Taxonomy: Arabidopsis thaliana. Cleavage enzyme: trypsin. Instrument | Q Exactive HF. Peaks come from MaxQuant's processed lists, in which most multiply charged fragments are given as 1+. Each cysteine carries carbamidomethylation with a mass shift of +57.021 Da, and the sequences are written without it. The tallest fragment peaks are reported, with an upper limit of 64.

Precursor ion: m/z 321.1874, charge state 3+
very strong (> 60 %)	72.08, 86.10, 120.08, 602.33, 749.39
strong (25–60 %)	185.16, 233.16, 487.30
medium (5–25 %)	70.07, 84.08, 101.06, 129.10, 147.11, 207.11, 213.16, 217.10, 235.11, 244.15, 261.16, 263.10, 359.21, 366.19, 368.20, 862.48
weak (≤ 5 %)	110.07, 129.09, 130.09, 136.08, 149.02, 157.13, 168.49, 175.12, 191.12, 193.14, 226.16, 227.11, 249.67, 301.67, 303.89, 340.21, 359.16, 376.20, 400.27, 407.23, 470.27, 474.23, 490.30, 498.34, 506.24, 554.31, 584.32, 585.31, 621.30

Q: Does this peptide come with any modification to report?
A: Negative.

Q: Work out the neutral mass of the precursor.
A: 960.540 Da. Working: subtract the proton mass 1.00728 from the m/z, then multiply by 3.

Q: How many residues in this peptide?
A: Its length is 8 residues.

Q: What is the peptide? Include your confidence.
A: VLFDSRPK
Posterior probability: 0.99

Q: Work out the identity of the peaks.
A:
147.11	y(1)
400.27	y(3)
487.30	y(4)
244.15	y(4)^2+
602.33	y(5)
301.67	y(5)^2+
749.39	y(6)
862.48	y(7)
213.16	b(2)
129.10	y(1)-H2O
130.09	y(1)-NH3
226.16	y(2)-H2O
470.27	y(4)-NH3
584.32	y(5)-H2O
366.19	y(6)-H2O^2+
185.16	a(2)
233.16	LF-CO internal
235.11	FD-CO internal
261.16	LF internal
263.10	FD internal
359.16	DSR internal
506.24	FDSR internal
70.07	imm. P
72.08	imm. V
84.08	imm. K-NH3
86.10	imm. L/I
120.08	imm. F

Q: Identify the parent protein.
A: Glutathione S-transferase F8, chloroplastic (GSTF8, Q96266), residues 233 to 240; the same sequence is also encoded elsewhere (other genes: 3).

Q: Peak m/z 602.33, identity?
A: Ion y(5) is the peak at m/z 602.33: the last 5 residues (DSRPK), charge 1+.